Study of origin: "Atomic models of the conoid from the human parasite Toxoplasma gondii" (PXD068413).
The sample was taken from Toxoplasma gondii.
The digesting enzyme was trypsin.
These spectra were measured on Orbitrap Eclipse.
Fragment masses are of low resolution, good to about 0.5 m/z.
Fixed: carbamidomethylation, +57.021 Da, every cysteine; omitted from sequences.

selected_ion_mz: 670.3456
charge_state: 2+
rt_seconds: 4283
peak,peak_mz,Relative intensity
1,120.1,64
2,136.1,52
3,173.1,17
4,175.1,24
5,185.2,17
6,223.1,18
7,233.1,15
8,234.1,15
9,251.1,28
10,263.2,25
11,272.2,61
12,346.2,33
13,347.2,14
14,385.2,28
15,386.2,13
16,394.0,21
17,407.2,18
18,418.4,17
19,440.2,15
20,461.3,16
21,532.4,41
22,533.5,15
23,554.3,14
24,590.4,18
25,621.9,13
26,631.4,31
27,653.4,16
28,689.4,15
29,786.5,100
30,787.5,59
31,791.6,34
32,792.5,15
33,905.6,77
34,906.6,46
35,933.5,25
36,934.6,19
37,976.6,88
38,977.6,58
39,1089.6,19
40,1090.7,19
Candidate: YSIANCVFLPR (confidence 0.99)
Calculated mass: 1338.6754 Da
Matched intensity: 58%
Bond coverage: 9 of 10
Source protein: Flavodoxin domain-containing protein (TGME49_249320, A0A125YFL0)
Protein's organism: Toxoplasma gondii
Measured neutral mass: 1338.677 Da
Stretches of unproven order: Y1-S2
Annotated peaks: y1 175.1, y2 272.2, y3 385.2, y4 532.4, y5 631.4, y6 791.6, y7 905.6, y8 976.6, y9 1089.6, b2 251.1, b2-H2O 233.1, b3-H2O 346.2, a2 223.1, a4 407.2, immonium F 120.1, y4 iso1 533.5, y6 iso1 792.5, y7 iso1 906.6, y8 iso1 977.6